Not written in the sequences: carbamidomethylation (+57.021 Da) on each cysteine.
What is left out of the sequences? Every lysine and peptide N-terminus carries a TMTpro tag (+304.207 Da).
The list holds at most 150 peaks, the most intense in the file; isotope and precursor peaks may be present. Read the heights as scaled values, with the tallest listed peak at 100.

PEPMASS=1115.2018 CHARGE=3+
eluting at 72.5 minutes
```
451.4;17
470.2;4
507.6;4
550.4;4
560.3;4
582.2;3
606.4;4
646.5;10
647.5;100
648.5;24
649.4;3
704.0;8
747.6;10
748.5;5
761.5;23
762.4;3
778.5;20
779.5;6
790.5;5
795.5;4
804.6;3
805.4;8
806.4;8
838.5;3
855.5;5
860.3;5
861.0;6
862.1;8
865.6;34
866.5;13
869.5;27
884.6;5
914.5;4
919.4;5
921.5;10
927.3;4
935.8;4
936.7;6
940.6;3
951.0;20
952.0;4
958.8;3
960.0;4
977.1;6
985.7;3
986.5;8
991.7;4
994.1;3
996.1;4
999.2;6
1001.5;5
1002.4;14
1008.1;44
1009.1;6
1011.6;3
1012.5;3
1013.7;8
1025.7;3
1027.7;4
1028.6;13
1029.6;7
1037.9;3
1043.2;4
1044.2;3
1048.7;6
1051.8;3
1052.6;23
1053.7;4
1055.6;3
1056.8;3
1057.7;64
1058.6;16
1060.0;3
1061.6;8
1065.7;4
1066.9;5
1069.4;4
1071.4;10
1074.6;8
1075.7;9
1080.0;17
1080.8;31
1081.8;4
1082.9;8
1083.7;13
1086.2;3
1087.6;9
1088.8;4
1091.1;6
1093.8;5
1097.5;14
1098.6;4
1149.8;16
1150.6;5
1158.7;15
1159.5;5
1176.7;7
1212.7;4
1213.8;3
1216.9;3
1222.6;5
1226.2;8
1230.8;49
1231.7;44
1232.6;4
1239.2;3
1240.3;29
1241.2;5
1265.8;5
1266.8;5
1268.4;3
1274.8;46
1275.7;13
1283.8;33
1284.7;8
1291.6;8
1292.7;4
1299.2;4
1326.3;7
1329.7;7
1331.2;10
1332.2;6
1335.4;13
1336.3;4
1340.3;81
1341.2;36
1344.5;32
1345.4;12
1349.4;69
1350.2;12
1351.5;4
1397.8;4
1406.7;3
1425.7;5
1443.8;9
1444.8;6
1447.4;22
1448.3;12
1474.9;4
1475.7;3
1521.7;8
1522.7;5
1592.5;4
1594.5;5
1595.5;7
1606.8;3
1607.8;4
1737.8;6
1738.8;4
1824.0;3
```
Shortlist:
  TLLDHEYDDDSEYNVDSYSMPVK	0.99
Explained intensity: 54%; Protein's organism: Homo sapiens; Order not shown by the fragments: T1-D4, S11-E12, D16-S17
Peak identities: y1 at 451.4; y2 at 550.4; b8++ at 646.5; y3 at 647.5; y3 M+1 at 648.5; b4 at 747.6; b4 M+1 at 748.5; y4-NH3 or b10++ at 761.5; y4 at 778.5; y4 M+1 at 779.5; y5 at 865.6; b12++ at 869.5; b5 at 884.6; b13++ at 951.0; b14++ at 1008.1; y6-NH3 at 1011.6; b6 at 1013.7; y6 at 1028.6; y6 M+1 at 1029.6; b15++ at 1057.7; y16-H2O++ at 1075.7; b17-H2O++ at 1149.8; b17++ or b7-H2O at 1158.7; b7 at 1176.7; y18++ or y8 at 1230.8; b18++ at 1240.3; b19-H2O++ at 1274.8; b19++ at 1283.8; b8 at 1291.6; b8 M+1 at 1292.7; y19++ at 1299.2; y9 at 1329.7; b20-H2O++ at 1340.3; b20++ at 1349.4; b9 at 1406.7; y10-H2O at 1425.7; y10 at 1443.8; y10 M+1 at 1444.8; b22++ at 1447.4; b10 at 1521.7; b10 M+1 at 1522.7; y11 at 1606.8; b12 at 1737.8; b12 M+1 at 1738.8

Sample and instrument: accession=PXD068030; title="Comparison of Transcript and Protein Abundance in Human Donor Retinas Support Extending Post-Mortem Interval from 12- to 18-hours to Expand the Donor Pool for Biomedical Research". The biological source of the sample is Homo sapiens. Sample conditions: material: retina (macular punch inferior to fovea); mixed in multiplex: post-mortem interval 12 h and 18 h, 7 donors; fraction: high pH fraction 21% acetonitrile. For digestion, trypsin was used. Spectra were acquired by CID fragmentation; the instrument was Orbitrap Eclipse. The fragment scans are low resolution (about ±0.5 m/z).